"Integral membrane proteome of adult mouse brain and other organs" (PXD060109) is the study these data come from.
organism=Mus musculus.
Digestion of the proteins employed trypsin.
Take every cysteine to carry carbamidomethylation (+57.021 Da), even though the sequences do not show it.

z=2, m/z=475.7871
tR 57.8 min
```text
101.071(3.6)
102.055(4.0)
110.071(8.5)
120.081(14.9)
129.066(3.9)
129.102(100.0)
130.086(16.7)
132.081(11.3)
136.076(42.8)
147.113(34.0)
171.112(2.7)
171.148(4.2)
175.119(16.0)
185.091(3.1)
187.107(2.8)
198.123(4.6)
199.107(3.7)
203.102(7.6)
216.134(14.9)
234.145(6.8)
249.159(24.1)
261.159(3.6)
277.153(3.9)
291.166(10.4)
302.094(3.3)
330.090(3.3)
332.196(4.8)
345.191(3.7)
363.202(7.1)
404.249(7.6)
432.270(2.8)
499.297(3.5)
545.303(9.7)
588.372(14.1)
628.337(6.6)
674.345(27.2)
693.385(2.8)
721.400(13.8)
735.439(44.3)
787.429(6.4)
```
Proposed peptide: SKFLALGSK - very high
Mods: none | Calculated monoisotopic mass: 949.5597 Da | Mass error: -0.0 ppm | Intensity explained: 58% | Measured neutral mass: 949.560 Da | Order not fixed by the main ion series: L4-A5
Annotated peaks:
120.081 → Imm-F
129.102 → y1-H2O
130.086 → y1-NH3
147.113 → y1
198.123 → b2-H2O
199.107 → b2-NH3
216.134 → b2
234.145 → y2
291.166 → y3
332.196 → internal-FLA
345.191 → b3-H2O
363.202 → b3
404.249 → y4
432.270 → y8^2
588.372 → y6
735.439 → y7
787.429 → b8-NH3